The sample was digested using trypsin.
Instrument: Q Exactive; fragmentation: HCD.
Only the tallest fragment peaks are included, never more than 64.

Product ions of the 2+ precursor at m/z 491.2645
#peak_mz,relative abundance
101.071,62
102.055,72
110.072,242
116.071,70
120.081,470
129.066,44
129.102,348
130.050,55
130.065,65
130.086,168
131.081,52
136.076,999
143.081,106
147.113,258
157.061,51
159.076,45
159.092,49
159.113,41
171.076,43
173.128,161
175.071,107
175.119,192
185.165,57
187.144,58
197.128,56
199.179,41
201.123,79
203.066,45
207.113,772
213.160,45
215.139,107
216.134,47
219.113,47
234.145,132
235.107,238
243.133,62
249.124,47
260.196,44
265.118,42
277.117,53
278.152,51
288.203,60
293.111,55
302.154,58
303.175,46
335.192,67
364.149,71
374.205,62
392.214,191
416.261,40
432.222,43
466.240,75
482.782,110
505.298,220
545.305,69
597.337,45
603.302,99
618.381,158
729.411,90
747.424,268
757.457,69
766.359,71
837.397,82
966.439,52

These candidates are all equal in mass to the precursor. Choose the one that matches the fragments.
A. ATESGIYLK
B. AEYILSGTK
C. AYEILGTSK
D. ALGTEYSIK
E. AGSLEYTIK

Option C: AYEILGTSK. Matched b and y ions stand at 2 for A, 5 for B, 9 for C, 2 for D and 3 for E.

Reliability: 0.99
Fragment annotation: 147.113 y1, 234.145 y2, 335.192 y3, 392.214 y4, 505.298 y5, 618.381 y6, 747.424 y7, 235.107 b2, 364.149 b3, 129.102 y1-18, 130.086 y1-17, 216.134 y2-18, 374.205 y4-18, 729.411 y7-18, 207.113 a2, 131.081 internal GT-28, 159.076 internal GT, 215.139 internal EI-28, 243.133 internal EI, 265.118 internal YE-28, 293.111 internal YE, 102.055 immonium E, 136.076 immonium Y